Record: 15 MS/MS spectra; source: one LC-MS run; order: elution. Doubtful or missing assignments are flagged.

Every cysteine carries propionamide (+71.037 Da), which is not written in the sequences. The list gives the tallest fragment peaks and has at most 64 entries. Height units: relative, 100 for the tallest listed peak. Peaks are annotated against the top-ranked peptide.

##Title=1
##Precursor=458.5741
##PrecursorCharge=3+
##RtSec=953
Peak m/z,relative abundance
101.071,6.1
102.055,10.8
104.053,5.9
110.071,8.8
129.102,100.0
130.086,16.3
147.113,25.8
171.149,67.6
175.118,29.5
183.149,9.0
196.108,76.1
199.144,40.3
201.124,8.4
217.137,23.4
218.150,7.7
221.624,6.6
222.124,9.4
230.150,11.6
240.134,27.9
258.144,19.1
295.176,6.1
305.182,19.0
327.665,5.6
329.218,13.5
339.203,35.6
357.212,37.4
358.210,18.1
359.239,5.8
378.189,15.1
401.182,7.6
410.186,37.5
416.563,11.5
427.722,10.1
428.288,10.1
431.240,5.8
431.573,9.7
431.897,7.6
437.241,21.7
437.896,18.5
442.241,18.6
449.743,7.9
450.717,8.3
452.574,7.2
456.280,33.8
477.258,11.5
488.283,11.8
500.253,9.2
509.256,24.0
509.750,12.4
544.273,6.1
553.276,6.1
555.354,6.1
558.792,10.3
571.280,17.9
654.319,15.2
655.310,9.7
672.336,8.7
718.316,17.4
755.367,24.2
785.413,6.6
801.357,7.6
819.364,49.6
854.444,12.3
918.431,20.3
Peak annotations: y(1) +K at 147.113, y(2) +A at 218.150, y(3) +S at 305.182, y(4) +H at 442.241, y(4)(2+) at 221.624, y(5) +E at 571.280, y(6) +M[Oxidation] at 718.316, y(7) +T at 819.364, y(7)(2+) at 410.186, y(8) +V at 918.431, y(9)(2+) +V at 509.256, y(10)(2+) +V at 558.792, b(2) +[Formyl]-TK at 258.144, b(3) +V at 357.212, b(4) +V at 456.280, b(5) +V at 555.354, y(1)-H2O at 129.102, y(1)-NH3 at 130.086, y(2)-NH3 at 201.124, y(5)-H2O at 553.276, y(6)-CH4SO at 654.319, y(7)-CH4SO at 755.367, y(7)-H2O at 801.357, y(7)-CH4SO(2+) at 378.189, y(7)-H2O(2+) at 401.182, y(8)-H2O(2+) at 450.717, y(9)-CH4SO(2+) at 477.258, y(9)-H2O(2+) at 500.253, b(2)-H2O at 240.134, b(3)-H2O at 339.203, b(7)-H2O at 785.413, a(1) at 102.055, a(2) at 230.150, a(3) at 329.218, a(4) at 428.288, p-CH4SO(3+) at 437.241, p-H2O(3+) at 452.574, internal VV-CO at 171.149, internal VV at 199.144, imm. M at 104.053, imm. H at 110.071
Possible peptides:
1) [Formyl]-TKVVVTM[Oxidation]EHSAK (confidence 0.85)
2) anything else (confidence 0.15)

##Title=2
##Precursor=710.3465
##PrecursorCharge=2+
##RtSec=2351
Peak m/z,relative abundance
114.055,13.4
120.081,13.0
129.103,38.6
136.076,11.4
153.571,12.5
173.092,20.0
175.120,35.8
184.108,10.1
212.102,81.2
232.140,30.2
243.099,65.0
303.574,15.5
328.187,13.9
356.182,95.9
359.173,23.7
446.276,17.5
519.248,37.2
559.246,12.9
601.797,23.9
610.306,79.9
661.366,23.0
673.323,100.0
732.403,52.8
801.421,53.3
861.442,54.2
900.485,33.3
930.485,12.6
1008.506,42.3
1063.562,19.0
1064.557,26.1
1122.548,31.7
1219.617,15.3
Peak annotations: y(1) +R at 175.120, y(2) +G at 232.140, y(4) +TI at 446.276, y(6) +NT at 661.366, y(7) +A at 732.403, y(8) +E at 861.442, y(9) +F at 1008.506, y(10) +N at 1122.548, y(11) +P at 1219.617, y(11)(2+) at 610.306, b(5) at 559.246, y(11)-NH3(2+) at 601.797, a(2) at 173.092, internal PN-CO at 184.108, internal PN at 212.102, internal PNF at 359.173, imm. F at 120.081
Possible peptides:
1) EAPNFEANTTIGR (confidence 0.99)

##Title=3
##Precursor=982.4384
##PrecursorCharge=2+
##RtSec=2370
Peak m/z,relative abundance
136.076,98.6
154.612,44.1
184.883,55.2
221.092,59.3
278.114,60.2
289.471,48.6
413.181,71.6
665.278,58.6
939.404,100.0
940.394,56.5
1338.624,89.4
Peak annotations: y(9) at 939.404, y(14) at 1338.624, b(2) +GY at 221.092, b(3) +G at 278.114, b(7)-H2O at 665.278, imm. Y at 136.076
Possible peptides:
1) GYGYGQGAGTLSM[Oxidation]DKGESLG (confidence 0.60)
2) anything else (confidence 0.40)

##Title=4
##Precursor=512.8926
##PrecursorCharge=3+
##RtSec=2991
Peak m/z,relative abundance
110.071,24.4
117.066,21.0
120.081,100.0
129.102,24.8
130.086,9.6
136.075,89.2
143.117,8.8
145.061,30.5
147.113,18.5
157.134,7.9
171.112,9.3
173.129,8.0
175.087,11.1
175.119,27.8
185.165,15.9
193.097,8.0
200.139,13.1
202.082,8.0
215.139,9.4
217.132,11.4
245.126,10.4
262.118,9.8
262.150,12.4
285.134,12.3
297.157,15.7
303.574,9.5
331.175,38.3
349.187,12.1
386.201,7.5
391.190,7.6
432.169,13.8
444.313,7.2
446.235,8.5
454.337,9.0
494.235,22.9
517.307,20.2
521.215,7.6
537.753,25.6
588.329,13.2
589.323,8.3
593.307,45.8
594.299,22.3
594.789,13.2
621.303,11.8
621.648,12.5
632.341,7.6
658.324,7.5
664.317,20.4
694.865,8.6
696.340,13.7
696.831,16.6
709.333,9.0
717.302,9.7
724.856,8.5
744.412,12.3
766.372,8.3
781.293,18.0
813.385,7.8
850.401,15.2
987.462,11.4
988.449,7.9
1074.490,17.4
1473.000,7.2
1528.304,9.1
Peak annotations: y(1) +K at 147.113, y(2) +W[Oxidation] at 349.187, y(4) +PF at 593.307, y(4)(2+) at 297.157, y(6) +GY at 813.385, b(2) +FH at 285.134, b(3) +M[Oxidation] at 432.169, b(6) +YEG at 781.293, b(8)(2+) +YP at 521.215, y(1)-H2O at 129.102, y(1)-NH3 at 130.086, y(2)-H2O at 331.175, b(6)-CH4SO at 717.302, imm. H at 110.071, imm. F at 120.081, imm. Y at 136.075
Possible peptides:
1) FHM[Oxidation]YEGYPFW[Oxidation]K (confidence 0.90)

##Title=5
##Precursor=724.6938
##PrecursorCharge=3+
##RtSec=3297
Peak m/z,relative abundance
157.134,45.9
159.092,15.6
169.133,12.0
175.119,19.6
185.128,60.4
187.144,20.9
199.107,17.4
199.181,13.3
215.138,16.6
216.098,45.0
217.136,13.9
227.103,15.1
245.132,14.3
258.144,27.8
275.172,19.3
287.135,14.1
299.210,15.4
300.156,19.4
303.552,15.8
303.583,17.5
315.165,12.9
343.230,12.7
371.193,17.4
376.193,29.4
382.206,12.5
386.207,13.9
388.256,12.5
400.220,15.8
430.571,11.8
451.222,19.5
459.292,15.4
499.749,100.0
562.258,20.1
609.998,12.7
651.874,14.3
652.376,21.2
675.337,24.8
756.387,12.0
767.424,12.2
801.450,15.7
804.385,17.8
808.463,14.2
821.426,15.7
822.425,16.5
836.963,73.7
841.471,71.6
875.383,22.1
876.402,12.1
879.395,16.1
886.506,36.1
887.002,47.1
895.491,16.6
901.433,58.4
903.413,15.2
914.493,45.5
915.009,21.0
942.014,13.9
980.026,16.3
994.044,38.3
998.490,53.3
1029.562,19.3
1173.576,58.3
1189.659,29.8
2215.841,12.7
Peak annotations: y(1) +R at 175.119, y(4) +GSG at 376.193, y(6) +AD at 562.258, y(7) +L at 675.337, y(8) +E at 804.385, y(9) +P at 901.433, y(9)(2+) at 451.222, y(10) +P at 998.490, y(10)(2+) at 499.749, b(3) +KGI at 299.210, b(7) at 767.424, b(8) +Q at 895.491, b(10) +YD at 1173.576, y(16)-H2O(2+) at 879.395, internal LAD at 300.156, internal LEQ at 371.193
Possible peptides:
1) KGIPELEQYDPPELADGSGR isolated at M+1 (confidence 0.99)

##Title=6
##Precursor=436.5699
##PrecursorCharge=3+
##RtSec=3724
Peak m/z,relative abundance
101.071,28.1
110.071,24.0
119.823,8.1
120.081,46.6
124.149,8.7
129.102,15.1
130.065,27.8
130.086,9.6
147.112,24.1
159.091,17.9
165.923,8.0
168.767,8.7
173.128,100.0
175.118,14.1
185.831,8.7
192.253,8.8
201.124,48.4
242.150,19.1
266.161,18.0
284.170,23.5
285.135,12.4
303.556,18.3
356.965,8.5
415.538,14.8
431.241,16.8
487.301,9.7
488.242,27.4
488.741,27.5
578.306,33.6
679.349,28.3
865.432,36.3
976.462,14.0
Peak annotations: y(1) +K at 147.112, y(2) +H at 284.170, y(3) +F at 431.241, y(4) +F at 578.306, y(5) +T at 679.349, y(6) +W at 865.432, b(2) +LS at 201.124, y(1)-H2O at 129.102, y(1)-NH3 at 130.086, y(2)-H2O at 266.161, y(7)-NH3 at 976.462, y(7)-H2O(2+) at 488.242, a(2) at 173.128, internal IQ at 242.150, internal FH at 285.135, imm. Q at 101.071, imm. H at 110.071, imm. F at 120.081, imm. W at 159.091, y(7)-H2O(2+) isotope at 488.741
Possible peptides:
1) LSIQWTFFHK isolated at M+1 (confidence 0.99)

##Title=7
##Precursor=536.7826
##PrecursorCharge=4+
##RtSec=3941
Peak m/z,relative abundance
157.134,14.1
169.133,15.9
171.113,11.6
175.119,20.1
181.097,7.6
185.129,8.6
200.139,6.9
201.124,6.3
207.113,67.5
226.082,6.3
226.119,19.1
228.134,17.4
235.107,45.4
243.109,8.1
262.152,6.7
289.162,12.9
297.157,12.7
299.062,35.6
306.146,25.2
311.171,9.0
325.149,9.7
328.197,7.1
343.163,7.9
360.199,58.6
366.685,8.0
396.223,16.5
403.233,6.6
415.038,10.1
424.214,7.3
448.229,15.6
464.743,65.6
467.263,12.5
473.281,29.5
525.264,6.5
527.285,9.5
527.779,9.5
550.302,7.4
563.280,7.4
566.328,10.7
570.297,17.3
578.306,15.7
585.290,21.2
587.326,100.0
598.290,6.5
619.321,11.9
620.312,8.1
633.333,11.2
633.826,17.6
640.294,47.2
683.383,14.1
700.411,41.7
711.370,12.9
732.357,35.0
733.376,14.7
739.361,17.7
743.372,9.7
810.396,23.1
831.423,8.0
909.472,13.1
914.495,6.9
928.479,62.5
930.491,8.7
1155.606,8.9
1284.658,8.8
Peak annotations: y(1) +R at 175.119, y(2) +S at 262.152, y(3) +W at 448.229, y(4) +H at 585.290, y(5) +F at 732.357, y(5)(2+) at 366.685, y(6) +V at 831.423, y(7) +P at 928.479, y(7)(2+) at 464.743, y(10) +GGL at 1155.606, y(10)(2+) at 578.306, b(2) +AY at 235.107, b(3) +A at 306.146, b(6) +ISG at 563.280, y(11)-H2O(2+) at 633.333, y(11)-NH3(2+) at 633.826, y(13)-H2O(2+) at 733.376, b(8)-H2O at 743.372, a(2) at 207.113, internal GGL at 228.134, internal QGG at 243.109, internal SGPT at 343.163
Possible peptides:
1) AYAISGPTVQGGLPVFHWSR isolated at M+1 (confidence 0.98)

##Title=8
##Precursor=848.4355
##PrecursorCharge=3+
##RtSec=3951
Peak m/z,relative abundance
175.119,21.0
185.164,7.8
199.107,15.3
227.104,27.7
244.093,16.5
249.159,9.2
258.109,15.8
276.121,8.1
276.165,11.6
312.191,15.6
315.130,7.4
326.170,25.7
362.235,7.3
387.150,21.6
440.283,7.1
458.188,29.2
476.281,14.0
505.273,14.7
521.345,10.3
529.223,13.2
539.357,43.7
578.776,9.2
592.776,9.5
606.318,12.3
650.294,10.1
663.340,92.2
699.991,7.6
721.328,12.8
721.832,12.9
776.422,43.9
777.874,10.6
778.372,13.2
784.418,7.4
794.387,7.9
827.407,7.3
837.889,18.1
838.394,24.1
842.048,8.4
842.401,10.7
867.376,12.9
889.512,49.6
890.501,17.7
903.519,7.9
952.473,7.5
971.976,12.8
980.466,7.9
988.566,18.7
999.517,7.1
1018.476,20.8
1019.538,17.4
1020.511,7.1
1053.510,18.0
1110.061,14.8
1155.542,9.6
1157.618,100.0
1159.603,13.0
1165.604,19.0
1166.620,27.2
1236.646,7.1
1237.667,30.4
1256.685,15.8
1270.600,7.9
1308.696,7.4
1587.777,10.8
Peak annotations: y(1) +R at 175.119, y(5) at 505.273, y(6) +T at 606.318, y(7) +G at 663.340, y(8) +I at 776.422, y(9) +L at 889.512, y(10) +V at 988.566, y(25)(2+) at 1236.646, b(3) +AAD at 258.109, b(13) at 1270.600, b(15)(2+) +N[Deamidated]G at 721.832, b(16)(2+) +L at 778.372, y(13)-NH3 at 1256.685, internal AN[Deamidated]G at 244.093
Possible peptides:
1) AADPTFAM[Oxidation]GHAIAN[Deamidated]GLVLIGTGSSVR (confidence 0.45)
2) AADPTFAM[Oxidation]GHAIANGLVLIGTGSSVR isolated at M+1 (confidence 0.30)
3) anything else (confidence 0.25)

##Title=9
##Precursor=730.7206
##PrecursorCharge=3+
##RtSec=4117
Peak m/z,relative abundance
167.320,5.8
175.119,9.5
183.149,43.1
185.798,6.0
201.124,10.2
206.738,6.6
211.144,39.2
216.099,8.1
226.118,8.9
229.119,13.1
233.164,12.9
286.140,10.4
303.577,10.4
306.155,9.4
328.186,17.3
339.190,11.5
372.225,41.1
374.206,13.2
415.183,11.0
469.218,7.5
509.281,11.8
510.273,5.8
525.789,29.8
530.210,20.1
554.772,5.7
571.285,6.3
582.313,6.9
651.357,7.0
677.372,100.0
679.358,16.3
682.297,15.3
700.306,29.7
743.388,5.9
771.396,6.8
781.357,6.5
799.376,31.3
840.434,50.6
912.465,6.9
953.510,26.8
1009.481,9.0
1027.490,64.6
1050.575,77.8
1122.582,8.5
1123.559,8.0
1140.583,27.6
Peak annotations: y(3) +PQK at 372.225, y(4) +H at 509.281, y(6) +PA at 677.372, y(6)(2+) at 339.190, y(7) +Y at 840.434, y(8) +L at 953.510, y(9) +P at 1050.575, y(9)(2+) at 525.789, b(2) +[Formyl]-KE at 286.140, b(3) +E at 415.183, b(4) +D at 530.210, b(6) +GI at 700.306, b(7) +V at 799.376, b(8) +L at 912.465, b(9) +D at 1027.490, b(10) +L at 1140.583, b(6)-H2O at 682.297, b(7)-H2O at 781.357, b(9)-H2O at 1009.481, b(10)-H2O at 1122.582, b(10)-NH3 at 1123.559, internal LP-CO at 183.149, internal LD-CO at 201.124, internal LP at 211.144, internal PQ at 226.118, internal LD at 229.119, internal PAH at 306.155, internal VLD at 328.186, internal PLY at 374.206, internal YPAH at 469.218, internal PLYPAH at 679.358
Possible peptides:
1) [Formyl]-KEEDGIVLDLPLYPAHPQK (confidence 0.85)
2) anything else (confidence 0.15)

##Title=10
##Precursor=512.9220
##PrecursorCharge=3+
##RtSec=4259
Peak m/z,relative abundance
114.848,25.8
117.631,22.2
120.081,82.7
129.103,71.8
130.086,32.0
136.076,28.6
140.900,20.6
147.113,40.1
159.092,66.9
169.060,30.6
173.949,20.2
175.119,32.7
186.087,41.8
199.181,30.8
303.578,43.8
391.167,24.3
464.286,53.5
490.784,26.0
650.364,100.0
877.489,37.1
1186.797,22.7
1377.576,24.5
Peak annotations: y(1) +K at 147.113, y(4) +GFI at 464.286, y(5) +W at 650.364, y(8) +GGL at 877.489, b(2) +GQ at 186.087, y(1)-H2O at 129.103, y(1)-NH3 at 130.086, b(2)-NH3 at 169.060, imm. F at 120.081, imm. W at 159.092
Possible peptides:
1) GQDEASAGGLWGFIK isolated at M+1 (confidence 0.90)

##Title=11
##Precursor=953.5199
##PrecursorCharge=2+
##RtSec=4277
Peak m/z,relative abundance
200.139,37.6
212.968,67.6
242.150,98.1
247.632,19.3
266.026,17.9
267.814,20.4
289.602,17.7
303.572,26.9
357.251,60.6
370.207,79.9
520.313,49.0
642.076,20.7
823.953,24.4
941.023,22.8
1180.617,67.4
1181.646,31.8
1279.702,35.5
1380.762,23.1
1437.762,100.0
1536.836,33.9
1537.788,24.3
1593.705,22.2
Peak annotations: y(3) +PIK at 357.251, y(4) +Y at 520.313, y(9) at 1180.617, y(10) +V at 1279.702, y(11) +T at 1380.762, y(12) +G at 1437.762, y(13) +V at 1536.836, b(2) +LQ at 242.150, b(3) +Q at 370.207, y(14)-H2O(2+) at 823.953
Possible peptides:
1) LQQVGTVSELW[Dioxidation]IYPIK (confidence 0.85)
2) anything else (confidence 0.15)

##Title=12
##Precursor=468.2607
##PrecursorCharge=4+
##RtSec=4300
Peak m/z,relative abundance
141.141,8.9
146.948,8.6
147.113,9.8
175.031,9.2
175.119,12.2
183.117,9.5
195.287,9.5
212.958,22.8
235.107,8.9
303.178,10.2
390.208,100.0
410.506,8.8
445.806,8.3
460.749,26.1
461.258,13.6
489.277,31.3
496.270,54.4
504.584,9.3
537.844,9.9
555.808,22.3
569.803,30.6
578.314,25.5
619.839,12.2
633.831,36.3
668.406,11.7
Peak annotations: y(1) +R at 175.119, y(3) +AG at 303.178, y(4) +S at 390.208, y(5) +V at 489.277, b(6) at 668.406, b(8)(2+) +HD at 460.749, b(9)(2+) +A at 496.270, b(10)(2+) +F at 569.803, b(11)(2+) +Q at 633.831
Possible peptides:
1) DRLGLIHDAFQLVSAGR isolated at M+2 (confidence 0.99)

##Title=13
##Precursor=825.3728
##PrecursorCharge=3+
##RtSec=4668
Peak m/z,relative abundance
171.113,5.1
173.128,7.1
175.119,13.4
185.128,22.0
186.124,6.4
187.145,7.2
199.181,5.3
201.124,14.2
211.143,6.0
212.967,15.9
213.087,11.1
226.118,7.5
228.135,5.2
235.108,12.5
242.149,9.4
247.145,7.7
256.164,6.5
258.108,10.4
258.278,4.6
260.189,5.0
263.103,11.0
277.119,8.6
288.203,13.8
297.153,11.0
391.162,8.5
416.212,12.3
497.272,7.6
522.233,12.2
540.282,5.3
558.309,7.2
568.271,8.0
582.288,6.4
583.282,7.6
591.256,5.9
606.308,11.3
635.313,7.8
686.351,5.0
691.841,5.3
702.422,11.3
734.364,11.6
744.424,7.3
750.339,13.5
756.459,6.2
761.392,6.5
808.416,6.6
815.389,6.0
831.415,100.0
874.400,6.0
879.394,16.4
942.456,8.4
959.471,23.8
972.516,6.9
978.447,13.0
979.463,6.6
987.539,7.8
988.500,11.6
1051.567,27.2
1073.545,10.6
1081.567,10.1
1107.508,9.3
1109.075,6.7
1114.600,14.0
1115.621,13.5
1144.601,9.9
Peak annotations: y(1) +R at 175.119, y(4) +EM[Oxidation]A at 522.233, y(5) +I at 635.313, y(6) +D at 750.339, y(7) +E at 879.394, y(8) +V at 978.447, y(9) +E at 1107.508, y(17)(2+) at 942.456, b(2) +DF at 263.103, b(3) +Q at 391.162, y(6)-CH4SO at 686.351, y(7)-CH4SO at 815.389, a(2) at 235.108
Possible peptides:
1) DFQEAGGSVLTN[Deamidated]FEVEDIEM[Oxidation]AR (confidence 0.80)
2) DFQEAGGSVLTNFEVEDIEM[Oxidation]AR isolated at M+1 (confidence 0.05)

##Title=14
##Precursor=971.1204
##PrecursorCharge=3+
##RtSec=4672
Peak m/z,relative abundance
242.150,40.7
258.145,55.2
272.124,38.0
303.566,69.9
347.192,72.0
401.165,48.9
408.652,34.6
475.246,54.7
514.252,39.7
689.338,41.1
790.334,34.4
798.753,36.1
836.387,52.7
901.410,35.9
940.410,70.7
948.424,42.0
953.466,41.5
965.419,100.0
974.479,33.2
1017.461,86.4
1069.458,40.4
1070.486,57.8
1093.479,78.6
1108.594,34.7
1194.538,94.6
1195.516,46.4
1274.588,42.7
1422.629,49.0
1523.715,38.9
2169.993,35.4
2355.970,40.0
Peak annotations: y(3) +AEK at 347.192, y(4) +Q at 475.246, y(6) +DV at 689.338, y(7) +M[Oxidation] at 836.387, y(8) +E at 965.419, y(9) +Q at 1093.479, y(10) +T at 1194.538, y(12) +DL at 1422.629, y(13) +T at 1523.715, b(7) at 790.334, b(9) +NL at 1017.461, b(11) +QE at 1274.588, y(2)-H2O at 258.145, b(3)-H2O at 272.124, b(4)-H2O at 401.165, b(5)-H2O at 514.252, internal LQ at 242.150
Possible peptides:
1) STTELEENLQELTDLTQEM[Oxidation]DVQAEK isolated at M+1 (confidence 0.99)

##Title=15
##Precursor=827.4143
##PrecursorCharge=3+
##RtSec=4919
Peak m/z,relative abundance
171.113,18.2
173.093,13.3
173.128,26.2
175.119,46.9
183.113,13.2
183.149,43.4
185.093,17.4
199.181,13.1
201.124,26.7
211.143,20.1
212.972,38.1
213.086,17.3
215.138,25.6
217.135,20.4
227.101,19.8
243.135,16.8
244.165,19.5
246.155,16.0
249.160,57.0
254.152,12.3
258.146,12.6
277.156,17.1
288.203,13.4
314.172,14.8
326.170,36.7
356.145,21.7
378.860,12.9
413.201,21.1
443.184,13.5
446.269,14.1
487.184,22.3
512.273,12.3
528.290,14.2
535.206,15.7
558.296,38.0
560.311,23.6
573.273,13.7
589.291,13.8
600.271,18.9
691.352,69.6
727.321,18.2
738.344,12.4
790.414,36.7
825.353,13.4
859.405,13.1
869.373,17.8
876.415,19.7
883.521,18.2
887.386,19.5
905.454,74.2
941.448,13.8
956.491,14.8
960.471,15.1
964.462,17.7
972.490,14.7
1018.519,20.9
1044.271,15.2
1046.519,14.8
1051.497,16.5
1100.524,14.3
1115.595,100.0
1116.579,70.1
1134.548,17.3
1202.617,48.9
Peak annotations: y(1) +R at 175.119, y(2) +A at 246.155, y(4) +SI at 446.269, y(5) +N at 560.311, y(6) +M at 691.352, y(7) +V at 790.414, y(8) +D at 905.454, y(9) +I at 1018.519, y(10) +P at 1115.595, y(10)(2+) at 558.296, y(11) +S at 1202.617, b(2) +IY at 277.156, b(7) at 876.415, a(2) at 249.160, internal GIS at 258.146, internal PID at 326.170, internal PEE at 356.145, internal SPID at 413.201, internal PEEM at 487.184, internal PEEMI at 600.271
Possible peptides:
1) IYPEEMIETGISPIDVMNSIAR isolated at M+2 (confidence 0.99)

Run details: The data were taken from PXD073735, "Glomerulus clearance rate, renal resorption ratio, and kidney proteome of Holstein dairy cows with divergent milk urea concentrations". Source species: Bos taurus. Sample details: strain: German Holstein; material: kidney cortex and medulla; medium: total mixed ration, 15% crude protein. The proteins were cleaved with trypsin. Mass spectrometer used: Q Exactive HF.